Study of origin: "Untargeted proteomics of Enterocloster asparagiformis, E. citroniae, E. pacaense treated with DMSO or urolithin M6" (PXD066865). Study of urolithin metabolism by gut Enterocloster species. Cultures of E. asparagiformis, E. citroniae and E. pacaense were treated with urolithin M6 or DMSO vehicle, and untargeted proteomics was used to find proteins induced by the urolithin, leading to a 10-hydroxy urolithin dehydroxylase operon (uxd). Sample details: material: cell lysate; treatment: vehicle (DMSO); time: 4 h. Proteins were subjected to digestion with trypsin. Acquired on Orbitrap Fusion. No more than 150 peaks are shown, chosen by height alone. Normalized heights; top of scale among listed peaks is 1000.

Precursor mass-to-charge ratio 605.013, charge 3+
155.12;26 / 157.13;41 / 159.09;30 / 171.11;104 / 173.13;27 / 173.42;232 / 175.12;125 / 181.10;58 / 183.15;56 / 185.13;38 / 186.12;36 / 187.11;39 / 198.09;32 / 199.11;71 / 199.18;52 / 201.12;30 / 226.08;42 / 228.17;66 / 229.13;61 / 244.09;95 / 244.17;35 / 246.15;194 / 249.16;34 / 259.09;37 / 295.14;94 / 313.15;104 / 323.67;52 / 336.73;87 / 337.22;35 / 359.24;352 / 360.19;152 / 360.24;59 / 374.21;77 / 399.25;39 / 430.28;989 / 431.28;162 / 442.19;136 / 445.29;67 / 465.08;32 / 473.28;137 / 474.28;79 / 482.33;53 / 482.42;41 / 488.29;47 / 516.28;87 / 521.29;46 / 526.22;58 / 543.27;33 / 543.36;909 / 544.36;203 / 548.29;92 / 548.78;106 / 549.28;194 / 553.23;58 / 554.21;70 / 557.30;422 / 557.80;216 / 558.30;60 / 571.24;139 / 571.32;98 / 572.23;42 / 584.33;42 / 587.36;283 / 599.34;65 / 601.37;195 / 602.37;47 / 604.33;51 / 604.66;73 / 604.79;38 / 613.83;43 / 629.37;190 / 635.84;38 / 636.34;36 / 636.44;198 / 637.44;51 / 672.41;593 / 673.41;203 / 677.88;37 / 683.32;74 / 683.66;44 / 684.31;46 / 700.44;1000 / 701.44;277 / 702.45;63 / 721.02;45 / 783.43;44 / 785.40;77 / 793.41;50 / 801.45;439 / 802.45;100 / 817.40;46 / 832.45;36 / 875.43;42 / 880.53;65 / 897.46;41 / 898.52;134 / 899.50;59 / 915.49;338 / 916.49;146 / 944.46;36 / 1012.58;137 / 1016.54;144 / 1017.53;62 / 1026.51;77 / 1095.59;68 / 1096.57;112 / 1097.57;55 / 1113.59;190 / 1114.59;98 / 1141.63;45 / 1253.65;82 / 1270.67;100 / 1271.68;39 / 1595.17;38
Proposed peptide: VKVM[+15.9949]LIPTNEELAIAR
Assignment confidence: 0.99
Modifications: oxidation on M4; Chemical formula: C80H141N21O24S
Annotation: 155.12 [b3-H2O++], 157.13 [internal LA-CO], 171.11 [internal PT-CO], 175.12 [y1], 181.10 [internal PT-H2O], 185.13 [internal LA], 199.11 [internal PT], 226.08 [internal NE-H2O], 228.17 [b2], 229.13 [y2-NH3], 244.09 [internal NE], 246.15 [y2], 259.09 [internal EE], 295.14 [internal PTN-H2O], 313.15 [internal PTN], 359.24 [y3], 360.19 [internal VM[+15.9949]L], 360.24 [y3 13C], 374.21 [internal M[+15.9949]LI], 399.25 [b7++], 430.28 [y4], 431.28 [y4 13C], 442.19 [internal PTNE], 473.28 [internal VM[+15.9949]LI], 488.29 [internal KVM[+15.9949]L], 543.36 [y5], 544.36 [y5 13C], 548.29 [y10-H2O++], 548.78 [y10-NH3++], 557.30 [y10++], 557.80 [y10++ 13C], 558.30 [y10++ 13C2], 571.24 [internal PTNEE], 571.32 [b10++], 587.36 [b5], 599.34 [prec-NH3+++], 635.84 [b11++], 636.34 [b11++ 13C], 636.44 [b6-CH4SO], 672.41 [y6], 673.41 [y6 13C], 684.31 [internal PTNEEL], 700.44 [b6], 701.44 [b6 13C], 702.45 [b6 13C2], 783.43 [y7-H2O], 801.45 [y7], 802.45 [y7 13C], 880.53 [b8-H2O], 915.49 [y8], 916.49 [y8 13C], 1012.58 [b9], 1016.54 [y9], 1017.53 [y9 13C], 1096.57 [y10-NH3], 1097.57 [y10-NH3 13C], 1113.59 [y10], 1114.59 [y10 13C], 1141.63 [b10], 1253.65 [b11-NH3], 1270.67 [b11]